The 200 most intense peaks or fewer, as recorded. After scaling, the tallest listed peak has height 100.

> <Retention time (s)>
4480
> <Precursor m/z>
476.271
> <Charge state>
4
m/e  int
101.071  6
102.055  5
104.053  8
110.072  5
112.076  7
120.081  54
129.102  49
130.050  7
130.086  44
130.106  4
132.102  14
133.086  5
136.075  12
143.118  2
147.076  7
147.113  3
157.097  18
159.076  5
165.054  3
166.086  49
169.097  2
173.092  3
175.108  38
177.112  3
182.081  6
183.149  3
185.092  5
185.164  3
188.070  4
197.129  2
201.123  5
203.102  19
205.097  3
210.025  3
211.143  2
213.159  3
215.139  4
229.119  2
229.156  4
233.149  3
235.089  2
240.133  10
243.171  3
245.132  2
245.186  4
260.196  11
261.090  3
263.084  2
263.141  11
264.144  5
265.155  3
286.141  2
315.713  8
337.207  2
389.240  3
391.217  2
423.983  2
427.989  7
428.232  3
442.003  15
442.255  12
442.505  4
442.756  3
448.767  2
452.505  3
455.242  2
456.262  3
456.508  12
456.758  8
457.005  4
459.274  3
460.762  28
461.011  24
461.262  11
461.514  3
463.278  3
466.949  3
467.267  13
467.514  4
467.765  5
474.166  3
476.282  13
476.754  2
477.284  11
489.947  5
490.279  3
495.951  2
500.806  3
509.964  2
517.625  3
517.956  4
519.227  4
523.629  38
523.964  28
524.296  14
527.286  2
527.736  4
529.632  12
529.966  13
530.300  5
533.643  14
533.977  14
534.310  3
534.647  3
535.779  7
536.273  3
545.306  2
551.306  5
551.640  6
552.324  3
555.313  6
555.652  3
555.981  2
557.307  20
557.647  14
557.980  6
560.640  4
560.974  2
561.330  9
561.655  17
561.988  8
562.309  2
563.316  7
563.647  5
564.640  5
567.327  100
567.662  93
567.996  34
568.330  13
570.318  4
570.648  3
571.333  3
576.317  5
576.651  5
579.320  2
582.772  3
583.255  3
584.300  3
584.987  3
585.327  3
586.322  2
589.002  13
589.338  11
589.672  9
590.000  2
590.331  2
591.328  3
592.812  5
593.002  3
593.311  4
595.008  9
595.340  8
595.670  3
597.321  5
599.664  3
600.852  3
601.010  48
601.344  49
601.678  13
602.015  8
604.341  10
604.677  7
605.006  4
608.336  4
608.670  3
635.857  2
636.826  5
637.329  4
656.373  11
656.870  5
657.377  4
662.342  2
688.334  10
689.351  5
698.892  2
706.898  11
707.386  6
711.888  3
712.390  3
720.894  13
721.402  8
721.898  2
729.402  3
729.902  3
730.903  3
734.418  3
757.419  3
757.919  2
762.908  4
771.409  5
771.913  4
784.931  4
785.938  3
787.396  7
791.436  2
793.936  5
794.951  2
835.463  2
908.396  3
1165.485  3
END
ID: TTTAEREIVRDIKEKL (highly likely)
Mods: none
Calculated mass: 1901.0582 Da
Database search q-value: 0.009
Observed mass: 1901.055 Da
Order not fixed by the main ion series: R6-I8, V9-R10, I12-K13
Explained peaks: 132.102 y1 | 260.196 y2 | 389.240 y3 | 315.713 y5++ | 500.806 y8++ | 466.949 y11+++ | 509.964 y12+++ | 533.643 y13+++ | 567.327 y14+++ | 601.010 y15+++ | 203.102 b2 | 579.320 b10++ | 636.826 b11++ | 757.419 b13++ | 243.171 y2-NH3 | 185.092 b2-H2O | 286.141 b3-H2O | 175.108 a2 | 102.055 immonium E | 533.977 y13+++ isotope | 534.310 y13+++ 2nd isotope | 534.647 y13+++ 3rd isotope | 567.662 y14+++ isotope | 567.996 y14+++ 2nd isotope | 568.330 y14+++ 3rd isotope | 601.344 y15+++ isotope | 601.678 y15+++ 2nd isotope | 602.015 y15+++ 3rd isotope | 637.329 b11++ isotope | 757.919 b13++ isotope

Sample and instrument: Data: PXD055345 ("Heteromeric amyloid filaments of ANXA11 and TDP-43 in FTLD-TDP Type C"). Taxon: Homo sapiens. Experimental condition: material: prefrontal cortex, sarkosyl-insoluble filament extract; clinical group: FTLD-TDP type C; extract: sarkosyl-insoluble, chymotrypsin digest; fraction: 2. For digestion, chymotrypsin was used. Recorded with HCD fragmentation (instrument: Q Exactive Plus).